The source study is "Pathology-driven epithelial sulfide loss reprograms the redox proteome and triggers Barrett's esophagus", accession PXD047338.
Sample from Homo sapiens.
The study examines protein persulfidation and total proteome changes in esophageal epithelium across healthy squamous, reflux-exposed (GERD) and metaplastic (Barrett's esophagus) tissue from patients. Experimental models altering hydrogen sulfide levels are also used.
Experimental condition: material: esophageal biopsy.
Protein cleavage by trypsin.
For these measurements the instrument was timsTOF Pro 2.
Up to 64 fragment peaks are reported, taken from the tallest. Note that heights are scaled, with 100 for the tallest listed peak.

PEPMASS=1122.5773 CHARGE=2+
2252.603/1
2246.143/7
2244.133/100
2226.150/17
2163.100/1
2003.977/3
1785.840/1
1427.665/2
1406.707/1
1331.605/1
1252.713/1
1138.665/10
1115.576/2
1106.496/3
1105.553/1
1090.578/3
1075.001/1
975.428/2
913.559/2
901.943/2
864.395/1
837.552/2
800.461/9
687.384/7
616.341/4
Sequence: QLTVQM[+15.9949]M[+15.9949]QNPQILAALQER (confidence 90%)
Modified residues: oxidation on M6 and oxidation on M7
Molecular formula: C94H162N28O31S2
Theoretical neutral mass: 2243.1402 Da
Error: -0.1 ppm
Share of listed intensity explained: 80%
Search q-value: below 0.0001
Protein: Nucleosome assembly protein 1-like 1 (NAP1L1, P55209)
Protein positions: 37-55
Organism: Homo sapiens
What each peak is:
616.341  y5
687.384  y6
800.461  y7
864.395  b7
901.943  y15^2
913.559  y8
975.428  b8-NH3
1090.578  p-CH4SO^2
1106.496  b9
1138.665  y10
1252.713  y11
1331.605  b11
1427.665  b12-NH3
1785.840  y15-NH3
2244.133  p